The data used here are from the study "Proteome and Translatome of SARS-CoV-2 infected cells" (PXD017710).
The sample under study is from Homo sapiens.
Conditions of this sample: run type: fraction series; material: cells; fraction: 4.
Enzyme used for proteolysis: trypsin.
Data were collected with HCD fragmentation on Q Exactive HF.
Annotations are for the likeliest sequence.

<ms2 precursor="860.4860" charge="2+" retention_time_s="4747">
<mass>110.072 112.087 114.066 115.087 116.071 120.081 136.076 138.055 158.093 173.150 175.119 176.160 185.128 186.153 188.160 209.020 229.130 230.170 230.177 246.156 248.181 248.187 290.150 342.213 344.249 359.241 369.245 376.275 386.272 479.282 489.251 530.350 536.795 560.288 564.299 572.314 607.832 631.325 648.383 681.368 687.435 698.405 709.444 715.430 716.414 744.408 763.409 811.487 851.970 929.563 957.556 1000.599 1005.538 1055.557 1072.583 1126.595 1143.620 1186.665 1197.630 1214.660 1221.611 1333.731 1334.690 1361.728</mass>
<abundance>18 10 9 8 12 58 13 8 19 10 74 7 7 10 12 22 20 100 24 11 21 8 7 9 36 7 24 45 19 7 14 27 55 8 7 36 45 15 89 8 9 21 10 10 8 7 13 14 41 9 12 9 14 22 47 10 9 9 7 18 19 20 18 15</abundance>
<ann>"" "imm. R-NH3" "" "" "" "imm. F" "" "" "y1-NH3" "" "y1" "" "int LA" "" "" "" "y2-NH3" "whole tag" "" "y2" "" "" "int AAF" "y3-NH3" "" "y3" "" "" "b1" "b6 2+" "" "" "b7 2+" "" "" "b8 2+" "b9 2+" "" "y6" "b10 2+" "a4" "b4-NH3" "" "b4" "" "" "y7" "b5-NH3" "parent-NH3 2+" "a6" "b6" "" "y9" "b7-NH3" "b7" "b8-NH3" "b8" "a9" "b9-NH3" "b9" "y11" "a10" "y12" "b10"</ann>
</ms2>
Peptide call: [+229.1629]-RISEIEDAAFLAR
Reliability: 99%
Formula: C73[13C]4H127N20[15N]O23 | Calculated monoisotopic mass: 1718.9518 Da | Bond coverage: 10 of 12 | Precursor neutral mass: 1718.957 Da | Order taken from the database: S3-E4, I5-E6